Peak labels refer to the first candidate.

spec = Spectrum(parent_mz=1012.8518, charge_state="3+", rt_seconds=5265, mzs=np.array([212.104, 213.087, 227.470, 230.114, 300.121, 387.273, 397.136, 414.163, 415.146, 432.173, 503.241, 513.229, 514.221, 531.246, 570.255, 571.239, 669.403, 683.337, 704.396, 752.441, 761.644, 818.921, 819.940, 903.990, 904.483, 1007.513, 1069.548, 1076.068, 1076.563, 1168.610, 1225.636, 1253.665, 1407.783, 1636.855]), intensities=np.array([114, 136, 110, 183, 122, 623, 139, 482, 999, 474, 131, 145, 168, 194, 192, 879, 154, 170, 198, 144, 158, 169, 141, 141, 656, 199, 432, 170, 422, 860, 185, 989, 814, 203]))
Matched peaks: y3+ +VLR (387.27), y6+ +HID (752.44), y9+ +GME (1069.55), y12+ +PIK (1407.78), y12++ (704.40), y15+ +GGD (1636.86), y15++ (818.92), y17++ +GI (903.99), y21++ (1076.07), y23++ +GQ (1168.61), y25++ +GL (1253.67), b2+ +QT (230.11), b4+ +SD (432.17), b5+ +V (531.25), b2-H2O+ (212.10), b2-NH3+ (213.09), b3-NH3+ (300.12), b4-H2O+ (414.16), b4-NH3+ (415.15), b5-H2O+ (513.23), b5-NH3+ (514.22), b6-H2O+ (570.26), b6-NH3+ (571.24), b7-H2O+ (683.34), y21++ isotope (1076.56)
Proposed sequence: QTSDVGLGQSSAVGIGGDPIKGMEHIDVLR (confidence 90%)
Modified residues: none | Elemental formula: C128H214N38O45S | Error: -0.3 ppm | Matched intensity: 83% | Backbone bonds with an ion: 11 of 29 | Source protein: Succinate--CoA ligase [ADP-forming] subunit alpha (sucD, A1AZH6) | Position in protein: 164-193 | Observed mass: 3035.534 Da | Stretches of unproven order: Q1-T2, S3-D4, G6-L7, G8-Q9, S10-V13, G14-I15, G16-D18, P19-K21, G22-E24, H25-D27, V28-R30

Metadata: The sample analysed here came from Paracoccus denitrificans PD1222. Experimental condition: strain: PD1222; material: cells; time: mid-exponential phase; extract: SDS lysate, tryptic peptides (SP3). Cleavage enzyme: trypsin. Run on Q Exactive.